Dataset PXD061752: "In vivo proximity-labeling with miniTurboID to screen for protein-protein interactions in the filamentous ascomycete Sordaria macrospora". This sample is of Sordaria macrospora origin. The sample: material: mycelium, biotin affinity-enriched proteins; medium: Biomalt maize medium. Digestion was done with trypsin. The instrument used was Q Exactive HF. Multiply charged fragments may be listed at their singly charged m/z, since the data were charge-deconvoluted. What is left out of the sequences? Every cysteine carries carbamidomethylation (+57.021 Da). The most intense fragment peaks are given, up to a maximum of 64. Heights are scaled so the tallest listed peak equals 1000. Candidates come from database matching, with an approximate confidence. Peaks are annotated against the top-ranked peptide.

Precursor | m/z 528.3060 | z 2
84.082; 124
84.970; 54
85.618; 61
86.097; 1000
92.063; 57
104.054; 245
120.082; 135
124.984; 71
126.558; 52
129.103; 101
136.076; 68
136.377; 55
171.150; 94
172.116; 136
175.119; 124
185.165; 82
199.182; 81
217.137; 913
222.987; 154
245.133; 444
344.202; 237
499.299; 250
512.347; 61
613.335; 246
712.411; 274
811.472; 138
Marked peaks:
y1 +R	175.119
y4 +PVQ	499.299
y5 +N	613.335
y6 +V	712.411
y7 +V	811.472
b2 +ML	245.133
b3 +V	344.202
a2	217.137
immonium L/I	86.097
immonium M	104.054
Top candidate: MLVVNPVQR (almost certain)
Modifications: none | Theoretical neutral mass: 1054.5957 Da | Intensity explained: 74% | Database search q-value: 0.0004 | From protein: non-specific serine/threonine protein kinase (SMACR_03134, A0A8S9A0L4) | Residues: 307-315 | Organism: Sordaria macrospora | Neutral mass: 1054.597 Da